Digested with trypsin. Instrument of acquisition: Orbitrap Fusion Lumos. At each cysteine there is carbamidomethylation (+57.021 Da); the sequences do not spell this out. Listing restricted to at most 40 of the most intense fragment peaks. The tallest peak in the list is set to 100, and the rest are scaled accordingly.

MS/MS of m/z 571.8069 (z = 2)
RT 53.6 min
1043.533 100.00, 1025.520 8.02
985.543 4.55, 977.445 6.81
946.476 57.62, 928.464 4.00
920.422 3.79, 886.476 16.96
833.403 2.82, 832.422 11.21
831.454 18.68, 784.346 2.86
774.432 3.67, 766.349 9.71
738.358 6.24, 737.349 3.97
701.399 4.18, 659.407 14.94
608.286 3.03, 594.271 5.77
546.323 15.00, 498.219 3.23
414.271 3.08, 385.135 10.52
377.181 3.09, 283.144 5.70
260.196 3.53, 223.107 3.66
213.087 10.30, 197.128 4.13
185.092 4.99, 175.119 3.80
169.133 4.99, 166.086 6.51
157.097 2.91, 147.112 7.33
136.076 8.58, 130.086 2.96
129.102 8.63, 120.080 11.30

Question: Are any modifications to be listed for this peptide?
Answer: Negative.

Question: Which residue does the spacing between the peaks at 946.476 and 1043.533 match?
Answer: The gap is 97.057, which matches proline (P), residue mass 97.053.

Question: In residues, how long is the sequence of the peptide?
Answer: The peptide has 11 residues.

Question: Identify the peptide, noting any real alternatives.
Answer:
1) VPDGDIGTQLK (0.99)

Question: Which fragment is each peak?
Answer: y1 147.112, y2 260.196, y5 546.323, y6 659.407, y7 774.432, y8 831.454, y9 946.476, y10 1043.533, b2 197.128, y1-H2O 129.102, y1-NH3 130.086, y9-H2O 928.464, y10-H2O 1025.520, b8-H2O 737.349, a2 169.133, PD-CO internal 185.092, PD internal 213.087, PDGD internal 385.135, PDGDI internal 498.219

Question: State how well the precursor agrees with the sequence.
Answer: The calculated m/z is 571.8062, so the error is +1.2 ppm.

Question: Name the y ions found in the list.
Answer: y1, y2, y5, y6, y7, y8, y9 and y10.

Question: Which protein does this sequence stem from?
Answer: Eukaryotic translation initiation factor 5A (g.17270, A0A1B6GK56, Cuerna arida), residues 117 to 127.

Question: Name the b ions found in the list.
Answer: b2.